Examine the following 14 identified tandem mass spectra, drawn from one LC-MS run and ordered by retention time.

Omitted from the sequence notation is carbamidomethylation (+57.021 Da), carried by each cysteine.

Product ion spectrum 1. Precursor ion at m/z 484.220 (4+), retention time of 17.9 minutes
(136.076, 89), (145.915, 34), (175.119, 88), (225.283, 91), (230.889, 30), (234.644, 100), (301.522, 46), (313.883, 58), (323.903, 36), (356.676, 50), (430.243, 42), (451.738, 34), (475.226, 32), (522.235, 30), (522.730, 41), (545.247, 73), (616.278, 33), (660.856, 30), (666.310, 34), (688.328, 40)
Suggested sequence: MRQEAEQYADEDHRR
Probability: 90%
Bonds covered: 5 of 14
Neutral mass: 1932.851 Da
Assignments:
234.644,y3(2+)
136.076,imm Y
175.119,y1
545.247,b4
356.676,y5(2+)
522.730,y8-17(2+)
616.278,b5
522.235,y8-18(2+)

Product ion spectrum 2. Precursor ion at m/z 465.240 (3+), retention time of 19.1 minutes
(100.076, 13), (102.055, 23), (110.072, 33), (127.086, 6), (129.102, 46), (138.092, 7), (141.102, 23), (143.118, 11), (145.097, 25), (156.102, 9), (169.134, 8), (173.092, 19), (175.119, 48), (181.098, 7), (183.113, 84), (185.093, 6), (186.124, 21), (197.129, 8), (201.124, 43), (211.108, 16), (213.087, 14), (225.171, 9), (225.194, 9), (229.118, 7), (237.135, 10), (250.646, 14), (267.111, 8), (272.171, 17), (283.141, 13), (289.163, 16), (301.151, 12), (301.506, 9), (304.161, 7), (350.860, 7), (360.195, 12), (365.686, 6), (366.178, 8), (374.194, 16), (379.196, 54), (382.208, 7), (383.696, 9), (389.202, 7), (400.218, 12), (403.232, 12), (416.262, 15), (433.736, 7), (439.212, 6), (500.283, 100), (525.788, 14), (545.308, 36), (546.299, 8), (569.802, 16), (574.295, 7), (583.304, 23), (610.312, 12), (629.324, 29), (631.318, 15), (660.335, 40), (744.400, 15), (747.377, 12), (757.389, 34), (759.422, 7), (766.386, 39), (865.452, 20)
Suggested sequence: EVDGKVHEPVER
Probability: 99%
Bonds covered: 9 of 11
Neutral mass: 1392.698 Da
Assignments:
500.283,y4
175.119,y1
201.124,a2
766.386,y6
110.072,imm H
629.324,y5
583.304,y10(2+)
102.055,a1
186.124,internal GK
865.452,y7
211.108,b2-18
374.194,b7-18(2+)
525.788,y9(2+)
250.646,y4(2+)
301.151,internal DGK
747.377,b7-18
400.218,internal VDGK
403.232,y3
237.135,internal VH
383.696,y6(2+)
197.129,internal PV
267.111,internal HE
366.178,internal VHE
169.134,internal PV-28
229.118,b2
574.295,y10-18(2+)
304.161,y2
350.860,y9(3+)
389.202,y10(3+)
439.212,b8-17(2+)

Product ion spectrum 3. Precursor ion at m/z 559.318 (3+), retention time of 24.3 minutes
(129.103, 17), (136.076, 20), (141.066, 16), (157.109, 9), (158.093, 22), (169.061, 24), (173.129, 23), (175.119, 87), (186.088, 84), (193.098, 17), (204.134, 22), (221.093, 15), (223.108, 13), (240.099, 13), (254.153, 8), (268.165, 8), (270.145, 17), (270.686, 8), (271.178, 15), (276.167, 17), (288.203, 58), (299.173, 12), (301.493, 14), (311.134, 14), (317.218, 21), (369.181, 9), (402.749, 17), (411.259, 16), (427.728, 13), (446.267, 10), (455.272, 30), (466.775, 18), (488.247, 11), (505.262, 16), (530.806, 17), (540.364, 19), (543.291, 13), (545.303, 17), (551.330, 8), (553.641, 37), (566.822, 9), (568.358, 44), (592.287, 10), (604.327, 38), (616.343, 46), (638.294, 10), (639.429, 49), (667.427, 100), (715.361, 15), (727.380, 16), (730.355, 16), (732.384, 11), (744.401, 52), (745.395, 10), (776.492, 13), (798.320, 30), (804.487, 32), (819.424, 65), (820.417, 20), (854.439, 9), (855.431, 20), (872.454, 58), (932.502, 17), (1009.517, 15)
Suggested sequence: RVQAIVHQQAQELR
Probability: 99%
Bonds covered: 9 of 13
Neutral mass: 1674.932 Da
Assignments:
667.427,b6
175.119,y1
288.203,y2
872.454,y7
744.401,y6
639.429,a6
616.343,y5
568.358,b5
553.641,prec-17(3+)
804.487,b7
455.272,b4
158.093,y1-17
855.431,y7-17
540.364,a5
466.775,b8(2+)
545.303,y4
530.806,b9(2+)
402.749,b7(2+)
276.167,b5-17(2+)
727.380,y6-17
505.262,y8(2+)
271.178,y2-17
1009.517,y8
776.492,a7
427.728,y7-18(2+)
157.109,y1-18
551.330,b5-17
Likely also present: ANISQGTELGK [z=2] - b2 186.088, y2 204.134, b3 299.173, y3 317.218, y6 604.327, y8 819.424, y9 932.502

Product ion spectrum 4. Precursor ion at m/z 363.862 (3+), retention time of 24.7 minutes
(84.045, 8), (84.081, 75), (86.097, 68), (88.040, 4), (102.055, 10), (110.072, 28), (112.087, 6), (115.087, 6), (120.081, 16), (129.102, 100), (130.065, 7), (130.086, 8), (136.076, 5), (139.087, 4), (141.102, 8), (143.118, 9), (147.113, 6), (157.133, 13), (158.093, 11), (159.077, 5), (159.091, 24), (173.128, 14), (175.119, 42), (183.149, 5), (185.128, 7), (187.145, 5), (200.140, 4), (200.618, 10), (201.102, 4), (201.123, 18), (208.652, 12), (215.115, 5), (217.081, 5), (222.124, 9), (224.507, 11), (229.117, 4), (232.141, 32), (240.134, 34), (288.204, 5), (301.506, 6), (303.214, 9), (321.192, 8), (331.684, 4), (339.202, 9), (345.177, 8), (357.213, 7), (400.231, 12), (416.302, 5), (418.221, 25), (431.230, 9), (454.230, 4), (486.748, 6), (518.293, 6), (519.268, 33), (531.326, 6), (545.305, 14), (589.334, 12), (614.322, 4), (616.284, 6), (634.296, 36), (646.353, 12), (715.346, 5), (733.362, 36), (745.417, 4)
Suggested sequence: VEKVDTWGR
Probability: 99%
Bonds covered: 7 of 8
Neutral mass: 1088.564 Da
Assignments:
84.081,imm K-17
175.119,y1
634.296,y5
733.362,y6
519.268,y4
232.141,y2
418.221,y3
159.091,imm W
201.123,a2
158.093,y1-17
102.055,imm E
339.202,b3-18
431.230,y7(2+)
84.045,imm E-18
357.213,b3
112.087,imm R-17
616.284,y5-18
486.748,y8-18(2+)
215.115,y2-17
715.346,y6-18
201.102,y3-17(2+)
229.117,b2
88.040,imm D

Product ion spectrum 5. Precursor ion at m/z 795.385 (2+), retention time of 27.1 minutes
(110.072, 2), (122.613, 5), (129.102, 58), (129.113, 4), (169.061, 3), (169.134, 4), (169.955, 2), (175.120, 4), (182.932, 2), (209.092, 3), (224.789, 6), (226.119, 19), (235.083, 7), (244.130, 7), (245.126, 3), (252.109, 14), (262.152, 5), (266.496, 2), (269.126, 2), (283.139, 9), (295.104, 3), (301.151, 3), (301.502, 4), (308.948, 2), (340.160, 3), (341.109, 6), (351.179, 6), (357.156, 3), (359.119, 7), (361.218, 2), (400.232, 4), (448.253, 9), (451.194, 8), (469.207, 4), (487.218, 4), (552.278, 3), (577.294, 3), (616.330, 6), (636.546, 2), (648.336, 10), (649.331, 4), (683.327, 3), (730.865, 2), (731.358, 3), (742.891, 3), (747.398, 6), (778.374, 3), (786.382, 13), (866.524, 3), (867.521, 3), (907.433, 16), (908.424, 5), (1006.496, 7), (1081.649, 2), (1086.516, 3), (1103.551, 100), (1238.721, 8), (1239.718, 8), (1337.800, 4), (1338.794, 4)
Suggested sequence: EGGDKPVCVAESVSR
Probability: 99%
Bonds covered: 12 of 14
Neutral mass: 1588.755 Da
Assignments:
1103.551,y10
907.433,y8
786.382,prec-18(2+)
648.336,y6
448.253,y4
244.130,internal DK
1006.496,y9
359.119,b4
341.109,b4-18
616.330,y11(2+)
747.398,y7
262.152,y2
487.218,b5
469.207,b5-18
175.120,y1
129.113,imm R
1086.516,y10-17
552.278,y10(2+)
577.294,y5
683.327,b7
169.061,b2-18
245.126,y2-17
301.151,internal GDK
730.865,y14(2+)
361.218,y3

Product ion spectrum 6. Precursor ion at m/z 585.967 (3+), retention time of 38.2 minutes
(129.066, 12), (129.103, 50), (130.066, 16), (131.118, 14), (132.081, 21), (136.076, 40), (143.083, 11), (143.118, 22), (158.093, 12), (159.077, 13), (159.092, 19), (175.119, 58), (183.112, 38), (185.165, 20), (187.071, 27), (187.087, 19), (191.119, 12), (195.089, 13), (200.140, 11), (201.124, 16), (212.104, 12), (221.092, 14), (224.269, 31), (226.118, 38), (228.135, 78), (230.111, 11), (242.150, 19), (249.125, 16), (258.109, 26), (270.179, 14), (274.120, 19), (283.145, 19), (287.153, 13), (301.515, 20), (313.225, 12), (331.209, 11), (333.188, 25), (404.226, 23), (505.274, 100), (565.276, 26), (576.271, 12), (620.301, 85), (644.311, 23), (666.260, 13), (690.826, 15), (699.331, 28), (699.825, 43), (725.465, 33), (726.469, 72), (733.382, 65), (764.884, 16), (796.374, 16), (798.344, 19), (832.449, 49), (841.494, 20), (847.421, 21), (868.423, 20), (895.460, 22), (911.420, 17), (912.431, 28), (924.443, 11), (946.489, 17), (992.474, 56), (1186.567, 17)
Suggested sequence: AGVLQTGHCVIDTATGR
Probability: 99%
Bonds covered: 12 of 16
Neutral mass: 1754.879 Da
Assignments:
505.274,y5
620.301,y6
228.135,b3
733.382,y7
175.119,y1
832.449,y8
699.825,y13-17(2+)
699.331,y13-18(2+)
565.276,y10(2+)
333.188,y3
644.311,y12(2+)
404.226,y4
242.150,internal LQ
1186.567,y11
764.884,y14(2+)
270.179,internal GVL
195.089,internal GH
159.077,internal TG
158.093,y1-17
129.066,b2
924.443,b9
200.140,a3

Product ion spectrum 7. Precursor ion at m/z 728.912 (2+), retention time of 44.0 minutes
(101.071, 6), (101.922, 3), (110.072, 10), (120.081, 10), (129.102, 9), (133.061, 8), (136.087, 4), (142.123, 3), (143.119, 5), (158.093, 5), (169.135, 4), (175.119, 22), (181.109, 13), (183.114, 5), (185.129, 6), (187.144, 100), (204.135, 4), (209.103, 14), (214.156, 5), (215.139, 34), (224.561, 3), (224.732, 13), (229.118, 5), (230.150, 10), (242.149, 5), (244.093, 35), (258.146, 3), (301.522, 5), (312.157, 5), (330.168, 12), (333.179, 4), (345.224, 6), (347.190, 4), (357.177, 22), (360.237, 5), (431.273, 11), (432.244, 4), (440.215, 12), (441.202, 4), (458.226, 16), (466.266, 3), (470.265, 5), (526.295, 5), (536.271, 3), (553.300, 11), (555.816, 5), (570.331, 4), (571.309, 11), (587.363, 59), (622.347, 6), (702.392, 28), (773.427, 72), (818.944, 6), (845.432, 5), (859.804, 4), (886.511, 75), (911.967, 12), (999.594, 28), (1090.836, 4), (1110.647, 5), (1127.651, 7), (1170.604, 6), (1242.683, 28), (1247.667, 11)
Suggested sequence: TIDQLLADGVAGKR
Probability: 99%
Bonds covered: 10 of 13
Neutral mass: 1455.809 Da
Assignments:
187.144,a2
886.511,y9
773.427,y8
587.363,y6
244.093,internal DQ
215.139,b2
1242.683,y12
702.392,y7
999.594,y10
175.119,y1
357.177,internal IDQ
458.226,b4
440.215,b4-18
330.168,b3
553.300,b5-18
571.309,b5
431.273,y4
1127.651,y11
101.071,imm Q
185.129,internal LA
242.149,internal QL
312.157,b3-18
360.237,y3
158.093,y1-17
229.118,internal ID
214.156,internal QL-28
470.265,internal IDQL
555.816,y11-17(2+)
570.331,y6-17
441.202,b4-17

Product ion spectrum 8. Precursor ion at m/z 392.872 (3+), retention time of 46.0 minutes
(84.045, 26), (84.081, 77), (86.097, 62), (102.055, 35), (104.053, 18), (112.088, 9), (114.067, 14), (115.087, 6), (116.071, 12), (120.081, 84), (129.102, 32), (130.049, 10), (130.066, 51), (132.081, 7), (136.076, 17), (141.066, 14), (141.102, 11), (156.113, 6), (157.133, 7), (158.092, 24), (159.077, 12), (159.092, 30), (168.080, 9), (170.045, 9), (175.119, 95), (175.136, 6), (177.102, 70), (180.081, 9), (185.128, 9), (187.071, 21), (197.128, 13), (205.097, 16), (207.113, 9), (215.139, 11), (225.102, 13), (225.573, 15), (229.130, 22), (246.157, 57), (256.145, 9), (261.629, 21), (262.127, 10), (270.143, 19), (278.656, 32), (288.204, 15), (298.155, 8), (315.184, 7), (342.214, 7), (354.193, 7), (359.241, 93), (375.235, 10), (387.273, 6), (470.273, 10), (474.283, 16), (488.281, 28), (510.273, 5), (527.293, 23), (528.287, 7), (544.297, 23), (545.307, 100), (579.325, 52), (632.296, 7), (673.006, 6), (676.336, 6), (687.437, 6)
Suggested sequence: KWWMGELAR
Probability: 99%
Bonds covered: 7 of 8
Neutral mass: 1175.594 Da
Assignments:
545.307,y5
175.119,y1
359.241,y3
84.081,imm K-17
86.097,imm L/I
246.157,y2
102.055,imm E
159.092,imm W
488.281,y4
84.045,imm E-18
158.092,b2(2+)
527.293,y5-18
229.130,y2-17
187.071,internal GE
104.053,imm M
159.077,internal GE-28
470.273,y4-18
112.088,imm R-17
185.128,internal LA
298.155,b2-17
157.133,internal LA-28
528.287,y5-17
342.214,y3-17
632.296,b4
315.184,b2
676.336,y6

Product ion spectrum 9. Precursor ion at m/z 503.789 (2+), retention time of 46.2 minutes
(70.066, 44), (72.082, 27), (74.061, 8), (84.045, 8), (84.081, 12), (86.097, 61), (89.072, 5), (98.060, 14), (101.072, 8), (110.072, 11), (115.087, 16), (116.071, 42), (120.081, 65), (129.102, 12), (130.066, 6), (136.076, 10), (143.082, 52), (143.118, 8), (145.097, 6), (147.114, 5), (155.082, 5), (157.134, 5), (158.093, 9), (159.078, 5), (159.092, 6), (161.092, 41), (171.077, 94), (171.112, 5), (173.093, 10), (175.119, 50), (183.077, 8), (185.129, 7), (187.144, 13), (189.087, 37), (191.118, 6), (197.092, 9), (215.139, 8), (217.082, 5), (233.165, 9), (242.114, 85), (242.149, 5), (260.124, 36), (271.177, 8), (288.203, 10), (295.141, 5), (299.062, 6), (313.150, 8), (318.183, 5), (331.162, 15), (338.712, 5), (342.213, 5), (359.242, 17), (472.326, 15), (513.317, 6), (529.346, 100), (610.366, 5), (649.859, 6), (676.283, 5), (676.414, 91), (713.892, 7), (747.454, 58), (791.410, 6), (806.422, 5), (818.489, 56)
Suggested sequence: STAAFGLALR
Probability: 99%
Bonds covered: 8 of 9
Neutral mass: 1005.563 Da
Assignments:
529.346,y5
171.077,b2-18
676.414,y6
242.114,b3-18
120.081,imm F
86.097,imm L/I
747.454,y7
818.489,y8
143.082,internal AA
175.119,y1
161.092,a2
189.087,b2
260.124,b3
359.242,y3
115.087,internal AA-28
472.326,y4
331.162,b4
288.203,y2
173.093,internal TA
158.093,y1-17
74.061,imm T
143.118,internal GL-28
271.177,y2-17
313.150,b4-18
185.129,internal LA
145.097,internal TA-28
338.712,y6(2+)
242.149,internal GLA
318.183,internal FGL
155.082,internal TA-18
171.112,internal GL
157.134,internal LA-28
342.213,y3-17

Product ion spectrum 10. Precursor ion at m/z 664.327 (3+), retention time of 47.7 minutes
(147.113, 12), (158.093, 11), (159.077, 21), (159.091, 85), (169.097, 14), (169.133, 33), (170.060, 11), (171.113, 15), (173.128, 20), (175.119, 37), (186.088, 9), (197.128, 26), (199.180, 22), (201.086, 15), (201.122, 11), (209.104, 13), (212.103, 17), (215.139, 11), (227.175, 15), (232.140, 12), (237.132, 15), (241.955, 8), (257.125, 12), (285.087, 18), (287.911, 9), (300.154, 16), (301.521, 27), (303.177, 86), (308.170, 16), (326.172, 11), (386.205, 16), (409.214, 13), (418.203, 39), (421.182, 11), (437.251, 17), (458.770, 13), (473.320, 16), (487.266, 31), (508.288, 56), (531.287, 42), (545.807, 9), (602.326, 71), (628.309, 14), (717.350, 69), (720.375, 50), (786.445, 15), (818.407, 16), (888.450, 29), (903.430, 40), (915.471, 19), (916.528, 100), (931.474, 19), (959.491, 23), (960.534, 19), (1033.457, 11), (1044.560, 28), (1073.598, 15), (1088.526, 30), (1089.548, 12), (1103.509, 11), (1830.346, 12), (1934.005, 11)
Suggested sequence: TVVHAPDPAAEWDAIDAGR
Probability: 99%
Bonds covered: 14 of 18
Neutral mass: 1989.959 Da
Assignments:
303.177,y3
159.091,imm W
602.326,y6
717.350,y7
508.288,b5
531.287,y5
903.430,y8
418.203,y4
175.119,y1
1088.526,b11
888.450,b9
959.491,b10
173.128,a2
437.251,b4
308.170,internal VHA
300.154,internal DAI
237.132,internal VH
201.086,internal AE
169.097,internal AP
409.214,b8(2+)
209.104,internal HA
232.140,y2
201.122,b2
158.093,y1-17
421.182,internal HAPD
1103.509,y10

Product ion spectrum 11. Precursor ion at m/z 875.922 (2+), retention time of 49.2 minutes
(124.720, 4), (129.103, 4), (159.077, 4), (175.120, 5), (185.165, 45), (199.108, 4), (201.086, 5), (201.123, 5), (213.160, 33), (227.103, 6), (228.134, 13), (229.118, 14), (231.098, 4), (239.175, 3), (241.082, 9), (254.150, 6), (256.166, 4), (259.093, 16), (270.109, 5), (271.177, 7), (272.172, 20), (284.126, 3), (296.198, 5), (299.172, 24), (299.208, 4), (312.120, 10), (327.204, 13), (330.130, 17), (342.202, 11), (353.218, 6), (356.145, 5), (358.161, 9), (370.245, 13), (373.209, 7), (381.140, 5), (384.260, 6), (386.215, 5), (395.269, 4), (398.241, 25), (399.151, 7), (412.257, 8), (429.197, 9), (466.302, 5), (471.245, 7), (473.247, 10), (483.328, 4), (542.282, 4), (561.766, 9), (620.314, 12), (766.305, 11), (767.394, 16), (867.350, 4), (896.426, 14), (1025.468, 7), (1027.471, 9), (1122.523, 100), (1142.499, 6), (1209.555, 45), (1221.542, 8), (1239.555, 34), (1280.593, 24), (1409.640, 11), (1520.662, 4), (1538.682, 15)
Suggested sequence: IVEEASPEEFFSNPR
Probability: 99%
Bonds covered: 12 of 14
Neutral mass: 1749.829 Da
Assignments:
1122.523,y9
1209.555,y10
185.165,a2
213.160,b2
1280.593,y11
272.172,y2
330.130,internal EEA
259.093,internal EE
1538.682,y13
896.426,y7
229.118,internal VE
620.314,y5
342.202,b3
1409.640,y12
312.120,internal EEA-18
473.247,y4
358.161,internal VEE
429.197,internal VEEA
561.766,y9(2+)
241.082,internal EE-18
1025.468,y8
471.245,b4
227.103,internal PE
356.145,internal PEE
175.120,y1
201.123,internal VE-28
386.215,y3
201.086,internal EA
199.108,internal PE-28
231.098,internal EE-28
1520.662,y13-18
159.077,internal AS
542.282,b5

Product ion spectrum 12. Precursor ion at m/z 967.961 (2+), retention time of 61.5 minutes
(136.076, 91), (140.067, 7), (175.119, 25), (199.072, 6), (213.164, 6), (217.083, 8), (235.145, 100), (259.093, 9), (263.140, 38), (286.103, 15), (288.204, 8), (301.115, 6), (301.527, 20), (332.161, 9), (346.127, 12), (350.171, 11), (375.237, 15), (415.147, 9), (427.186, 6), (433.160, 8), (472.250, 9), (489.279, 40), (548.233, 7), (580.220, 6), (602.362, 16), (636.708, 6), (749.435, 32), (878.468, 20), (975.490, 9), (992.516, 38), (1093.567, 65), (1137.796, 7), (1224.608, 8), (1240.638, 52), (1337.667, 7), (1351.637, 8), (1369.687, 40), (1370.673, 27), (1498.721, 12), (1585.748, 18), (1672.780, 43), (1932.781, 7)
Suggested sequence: YVSSEEFTNEFINSIR
Probability: 99%
Bonds covered: 14 of 15
Neutral mass: 1933.907 Da
Assignments:
235.145,a2
136.076,imm Y
1093.567,y9
1240.638,y10
1672.780,y14
489.279,y4
1369.687,y11
992.516,y8
263.140,b2
749.435,y6
175.119,y1
878.468,y7
1585.748,y13
602.362,y5
375.237,y3
1498.721,y12
346.127,internal SEE
350.171,b3
472.250,y4-17
332.161,b3-18
975.490,y8-17
259.093,internal EE
433.160,internal SSEE
288.204,y2
217.083,internal SE
548.233,b5-18
199.072,internal SE-18

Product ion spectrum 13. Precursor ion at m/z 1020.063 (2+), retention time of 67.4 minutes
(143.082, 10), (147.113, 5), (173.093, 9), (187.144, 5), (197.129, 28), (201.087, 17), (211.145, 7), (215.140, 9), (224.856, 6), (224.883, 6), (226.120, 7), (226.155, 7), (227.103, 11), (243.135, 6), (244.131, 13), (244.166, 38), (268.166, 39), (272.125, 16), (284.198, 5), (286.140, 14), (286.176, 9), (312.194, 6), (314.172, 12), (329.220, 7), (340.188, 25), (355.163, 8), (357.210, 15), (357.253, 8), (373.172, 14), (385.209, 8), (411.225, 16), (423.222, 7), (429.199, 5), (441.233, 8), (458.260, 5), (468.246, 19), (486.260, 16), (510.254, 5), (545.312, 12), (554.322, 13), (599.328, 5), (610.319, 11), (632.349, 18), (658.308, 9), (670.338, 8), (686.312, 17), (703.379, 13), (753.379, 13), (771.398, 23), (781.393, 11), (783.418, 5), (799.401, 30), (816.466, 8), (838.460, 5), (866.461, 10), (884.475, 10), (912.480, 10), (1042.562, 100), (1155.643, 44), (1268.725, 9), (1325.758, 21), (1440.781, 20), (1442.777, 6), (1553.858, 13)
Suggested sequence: LTAAELDGLLPELASGMLPK
Probability: 99%
Bonds covered: 16 of 19
Neutral mass: 2038.111 Da
Assignments:
1042.562,y10
1155.643,y11
268.166,b3-18
244.166,y2
197.129,b2-18
340.188,internal LPE
771.398,b8
1325.758,y13
1440.781,y14
468.246,b5-18
632.349,y6
201.087,internal AE
272.125,internal AAE
411.225,internal PELA
486.260,b5
357.210,b4
373.172,internal TAAE
286.140,internal LDG
703.379,y7
1553.858,y15
753.379,b8-18
244.131,internal TAA
545.312,y5
314.172,internal AEL
227.103,internal PE
143.082,internal AA
884.475,b9
866.461,b9-18
215.140,b2
1268.725,y12
173.093,internal TA
286.176,b3
816.466,y8
385.209,internal AAEL
357.253,y3
329.220,a4
226.120,internal TAA-18
226.155,y2-18
211.145,internal LP
243.135,internal EL
458.260,a5
599.328,b6
187.144,a2
147.113,y1
429.199,internal AELD
284.198,internal GLL

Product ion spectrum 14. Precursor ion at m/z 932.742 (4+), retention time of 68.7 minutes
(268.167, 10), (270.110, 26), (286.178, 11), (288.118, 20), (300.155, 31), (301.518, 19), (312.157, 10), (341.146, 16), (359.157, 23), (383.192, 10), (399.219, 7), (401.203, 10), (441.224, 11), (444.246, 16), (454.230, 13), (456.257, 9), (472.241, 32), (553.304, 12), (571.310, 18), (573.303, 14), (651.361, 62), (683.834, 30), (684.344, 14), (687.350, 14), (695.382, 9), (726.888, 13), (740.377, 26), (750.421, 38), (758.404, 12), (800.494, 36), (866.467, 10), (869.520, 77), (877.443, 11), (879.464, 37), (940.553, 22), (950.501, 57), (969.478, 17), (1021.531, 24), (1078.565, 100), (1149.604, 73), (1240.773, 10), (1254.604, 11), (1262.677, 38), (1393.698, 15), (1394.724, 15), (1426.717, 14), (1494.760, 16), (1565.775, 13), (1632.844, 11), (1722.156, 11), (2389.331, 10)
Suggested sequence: LADTAVLTSDNPRGEDPLAILATMLAGAAEVPIHER
Probability: 90%
Bonds covered: 15 of 35
Neutral mass: 3726.939 Da
Assignments:
1078.565,y10
1149.604,y11
651.361,y5
950.501,y8
750.421,y6
1262.677,y12
879.464,y7
472.241,b5
300.155,b3
270.110,internal ADT-18
1021.531,y9
359.157,internal ADTA
288.118,internal ADT
571.310,b6
969.478,b10-18
444.246,a5
1494.760,y14
1393.698,y13
454.230,b5-18
553.304,b6-18
286.178,internal LAT
441.224,y3
401.203,b4
383.192,b4-18
268.167,internal LAT-18

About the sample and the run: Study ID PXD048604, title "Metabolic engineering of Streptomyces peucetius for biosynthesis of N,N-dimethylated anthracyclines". The sample was sourced from Streptomyces peucetius subsp. caesius. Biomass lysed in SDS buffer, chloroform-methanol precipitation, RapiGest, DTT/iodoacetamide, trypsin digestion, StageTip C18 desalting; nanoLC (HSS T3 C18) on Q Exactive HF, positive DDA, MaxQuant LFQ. Peptides were produced with trypsin as the protease. Instrument used: Q Exactive HF. Fragmentation used: HCD.